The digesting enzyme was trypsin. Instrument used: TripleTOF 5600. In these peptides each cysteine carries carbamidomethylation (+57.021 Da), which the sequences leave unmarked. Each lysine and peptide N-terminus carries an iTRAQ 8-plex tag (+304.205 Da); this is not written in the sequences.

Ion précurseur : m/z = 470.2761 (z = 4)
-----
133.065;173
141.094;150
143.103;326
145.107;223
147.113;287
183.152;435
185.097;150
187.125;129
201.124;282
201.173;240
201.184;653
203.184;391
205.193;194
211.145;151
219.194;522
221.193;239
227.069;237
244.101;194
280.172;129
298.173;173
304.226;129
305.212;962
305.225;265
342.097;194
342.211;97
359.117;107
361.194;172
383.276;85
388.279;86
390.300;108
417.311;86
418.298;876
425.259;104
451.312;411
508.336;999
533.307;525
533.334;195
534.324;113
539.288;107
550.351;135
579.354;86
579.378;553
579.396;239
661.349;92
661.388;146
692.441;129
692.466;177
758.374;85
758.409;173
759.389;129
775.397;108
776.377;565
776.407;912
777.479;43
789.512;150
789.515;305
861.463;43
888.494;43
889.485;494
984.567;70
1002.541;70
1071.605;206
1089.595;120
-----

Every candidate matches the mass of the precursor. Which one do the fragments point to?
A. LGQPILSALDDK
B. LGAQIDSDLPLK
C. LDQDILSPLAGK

C = LDQDILSPLAGK.

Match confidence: secure
Peak assignments: 305.212 (cleaved tag), 390.300 (a1), 418.298 (b1), 451.312 (y1), 508.336 (y2), 533.334 (b2), 579.378 (y3), 661.388 (b3), 692.466 (y4), 758.409 (b4-H2O), 759.389 (b4-NH3), 776.407 (b4), 789.515 (y5), 889.485 (b5), 984.567 (b6-H2O), 1071.605 (b7-H2O), 1089.595 (b7)